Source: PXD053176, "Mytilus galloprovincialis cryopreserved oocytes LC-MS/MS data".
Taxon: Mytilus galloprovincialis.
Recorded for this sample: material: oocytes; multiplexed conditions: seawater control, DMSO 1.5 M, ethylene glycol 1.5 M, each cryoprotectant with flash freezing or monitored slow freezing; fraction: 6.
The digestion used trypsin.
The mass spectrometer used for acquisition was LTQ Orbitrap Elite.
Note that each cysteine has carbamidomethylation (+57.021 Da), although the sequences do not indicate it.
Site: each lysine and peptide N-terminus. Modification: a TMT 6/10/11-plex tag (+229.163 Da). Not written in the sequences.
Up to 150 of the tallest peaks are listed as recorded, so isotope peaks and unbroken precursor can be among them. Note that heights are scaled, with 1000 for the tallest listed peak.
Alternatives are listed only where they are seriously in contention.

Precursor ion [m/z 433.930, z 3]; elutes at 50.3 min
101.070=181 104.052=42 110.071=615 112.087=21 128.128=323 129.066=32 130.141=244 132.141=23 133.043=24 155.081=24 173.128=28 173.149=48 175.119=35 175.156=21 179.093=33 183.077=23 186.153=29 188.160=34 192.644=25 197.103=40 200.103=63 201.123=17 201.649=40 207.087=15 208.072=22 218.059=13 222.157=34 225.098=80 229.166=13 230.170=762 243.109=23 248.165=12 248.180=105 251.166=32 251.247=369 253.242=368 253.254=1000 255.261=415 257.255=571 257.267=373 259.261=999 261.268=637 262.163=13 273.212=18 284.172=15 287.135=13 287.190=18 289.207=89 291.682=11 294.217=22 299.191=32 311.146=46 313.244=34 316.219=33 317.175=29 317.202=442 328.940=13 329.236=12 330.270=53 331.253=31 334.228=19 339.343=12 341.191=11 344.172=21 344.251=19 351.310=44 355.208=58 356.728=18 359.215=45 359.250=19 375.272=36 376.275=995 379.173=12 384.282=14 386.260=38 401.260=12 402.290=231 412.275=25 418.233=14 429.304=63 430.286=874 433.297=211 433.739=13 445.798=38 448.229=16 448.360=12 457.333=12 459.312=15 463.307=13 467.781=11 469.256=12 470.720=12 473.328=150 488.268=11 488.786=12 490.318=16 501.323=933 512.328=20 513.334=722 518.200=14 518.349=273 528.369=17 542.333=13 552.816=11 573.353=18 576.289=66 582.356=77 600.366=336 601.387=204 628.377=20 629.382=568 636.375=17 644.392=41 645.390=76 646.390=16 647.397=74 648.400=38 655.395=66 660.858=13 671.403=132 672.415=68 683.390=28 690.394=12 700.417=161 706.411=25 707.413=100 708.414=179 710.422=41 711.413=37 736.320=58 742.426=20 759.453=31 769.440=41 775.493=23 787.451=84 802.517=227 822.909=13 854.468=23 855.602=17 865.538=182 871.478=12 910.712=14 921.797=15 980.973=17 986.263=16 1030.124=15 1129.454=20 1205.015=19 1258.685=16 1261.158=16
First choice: SIAQASHK
Match confidence: 0.99
Runners-up: -
PTMs: only the fixed ones; Explained intensity: 49%; Bonds covered: 7 of 7; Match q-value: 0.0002; Precursor neutral mass: 1298.768 Da
Fragment annotation:
101.07	Imm-Q
110.07	Imm-H
128.13	reporter ion
130.14	reporter ion
197.10	int(SH-CO)
200.10	int(AQ)
207.09	int(SH-H2O)
225.10	int(SH)
230.17	tag ion
287.14	int(QAS)
289.21	a1
291.68	y3-H2O²⁺
317.20	b1
359.25	y1-NH3
376.28	y1
402.29	a2
412.28	b2-H2O
430.29	b2
473.33	a3
501.32	b3
513.33	y2
582.36	y3-H2O
600.37	y3
601.39	a4
629.38	b4
671.40	y4
683.39	b5-NH3
700.42	b5
759.45	a6
769.44	b6-H2O
787.45	b6